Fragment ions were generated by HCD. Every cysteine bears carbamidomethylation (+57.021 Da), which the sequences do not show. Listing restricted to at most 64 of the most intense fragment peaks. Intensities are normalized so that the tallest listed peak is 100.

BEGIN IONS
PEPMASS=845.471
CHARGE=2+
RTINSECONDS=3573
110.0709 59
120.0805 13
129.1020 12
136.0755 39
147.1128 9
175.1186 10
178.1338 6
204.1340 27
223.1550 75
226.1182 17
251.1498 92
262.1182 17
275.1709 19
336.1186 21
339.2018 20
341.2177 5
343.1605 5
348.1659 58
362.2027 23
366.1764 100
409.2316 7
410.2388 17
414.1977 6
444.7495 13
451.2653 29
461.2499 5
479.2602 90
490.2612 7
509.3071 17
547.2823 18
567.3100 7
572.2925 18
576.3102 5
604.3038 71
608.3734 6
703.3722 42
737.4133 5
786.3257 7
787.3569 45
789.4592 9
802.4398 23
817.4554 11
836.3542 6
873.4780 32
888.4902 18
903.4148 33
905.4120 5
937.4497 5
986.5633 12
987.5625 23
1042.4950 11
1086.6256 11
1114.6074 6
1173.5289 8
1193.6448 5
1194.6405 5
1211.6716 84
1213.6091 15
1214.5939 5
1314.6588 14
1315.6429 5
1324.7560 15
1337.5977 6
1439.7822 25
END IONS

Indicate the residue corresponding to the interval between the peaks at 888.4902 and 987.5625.
The two peaks differ by 99.0723; this matches valine (V), residue mass 99.0684.

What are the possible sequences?
  HLDLPQIAVVGGQSAGK | 99%

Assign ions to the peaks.
366.1764 -> b3; 251.1498 -> b2; 479.2602 -> b4; 1211.6716 -> y13; 223.1550 -> a2; 604.3038 -> y7; 110.0709 -> H immonium; 348.1659 -> b3-H2O; 703.3722 -> y8; 873.4780 -> y10; 451.2653 -> a4; 204.1340 -> y2; 1439.7822 -> y15; 802.4398 -> y9; 362.2027 -> y4; 987.5625 -> b9; 339.2018 -> internal LPQ; 275.1709 -> y3; 547.2823 -> y6; 888.4902 -> b8; 509.3071 -> internal PQIAV; 410.2388 -> internal PQIA; 226.1182 -> internal PQ; 1324.7560 -> y14; 444.7495 -> b8^2; 986.5633 -> y11; 129.1020 -> y1-H2O; 817.4554 -> b7; 1086.6256 -> b10; 789.4592 -> a7; 147.1128 -> y1; 490.2612 -> y5; 608.3734 -> internal PQIAVV; 576.3102 -> b5; 461.2499 -> b4-H2O; 1194.6405 -> y13-NH3

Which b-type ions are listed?
b2, b3, b4, b5, b7, b8, b9 and b10.

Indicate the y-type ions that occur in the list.
y1, y2, y3, y4, y5, y6, y7, y8, y9, y10, y11, y13, y14 and y15.

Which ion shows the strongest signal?
The peak at m/z 366.1764 is the ion b3, which here means the first 3 residues (HLD), charge 1+.

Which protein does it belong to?
Dynamin-2 (DNM2, P50570), residues 28 to 44.